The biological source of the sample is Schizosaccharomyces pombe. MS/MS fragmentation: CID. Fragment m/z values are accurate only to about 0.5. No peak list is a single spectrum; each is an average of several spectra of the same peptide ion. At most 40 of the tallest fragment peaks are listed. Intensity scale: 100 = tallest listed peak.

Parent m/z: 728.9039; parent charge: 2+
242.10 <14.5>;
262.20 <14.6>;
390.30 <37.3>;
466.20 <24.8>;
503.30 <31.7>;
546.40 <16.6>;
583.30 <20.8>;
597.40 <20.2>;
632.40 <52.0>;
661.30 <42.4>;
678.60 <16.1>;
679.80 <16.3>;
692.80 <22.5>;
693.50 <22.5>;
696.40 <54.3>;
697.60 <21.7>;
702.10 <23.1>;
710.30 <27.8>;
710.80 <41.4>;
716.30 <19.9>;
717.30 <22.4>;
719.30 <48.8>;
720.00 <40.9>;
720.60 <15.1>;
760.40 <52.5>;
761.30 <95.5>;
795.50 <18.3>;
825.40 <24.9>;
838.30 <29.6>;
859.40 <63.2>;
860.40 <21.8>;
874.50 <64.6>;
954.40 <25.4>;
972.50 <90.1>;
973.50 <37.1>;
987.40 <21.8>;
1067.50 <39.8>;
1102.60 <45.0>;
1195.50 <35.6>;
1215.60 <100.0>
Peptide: IQLDLLEELQSR
Confidence: 99%
Theoretical neutral mass: 1455.7933 Da
Intensity explained: 52%
Cleavages seen: 9 of 11
Source protein: Vacuolar protein-sorting protein bro1 (bro1, O13783)
Protein's organism: Schizosaccharomyces pombe
Matched peaks:
242.10 <14.5> = b2;
262.20 <14.6> = y2;
390.30 <37.3> = y3;
466.20 <24.8> = ?;
503.30 <31.7> = y4;
546.40 <16.6> = ?;
583.30 <20.8> = b5;
597.40 <20.2> = ?;
632.40 <52.0> = y5;
661.30 <42.4> = ?;
678.60 <16.1> = ?;
679.80 <16.3> = ?;
692.80 <22.5> = ?;
693.50 <22.5> = ?;
696.40 <54.3> = b6;
697.60 <21.7> = b6 M+1;
702.10 <23.1> = ?;
710.30 <27.8> = ?;
710.80 <41.4> = ?;
716.30 <19.9> = ?;
717.30 <22.4> = ?;
719.30 <48.8> = ?;
720.00 <40.9> = parent-H2O^2;
720.60 <15.1> = ?;
760.40 <52.5> = ?;
761.30 <95.5> = y6;
795.50 <18.3> = ?;
825.40 <24.9> = b7;
838.30 <29.6> = ?;
859.40 <63.2> = ?;
860.40 <21.8> = ?;
874.50 <64.6> = y7;
954.40 <25.4> = b8;
972.50 <90.1> = ?;
973.50 <37.1> = ?;
987.40 <21.8> = y8;
1067.50 <39.8> = b9;
1102.60 <45.0> = y9;
1195.50 <35.6> = b10;
1215.60 <100.0> = y10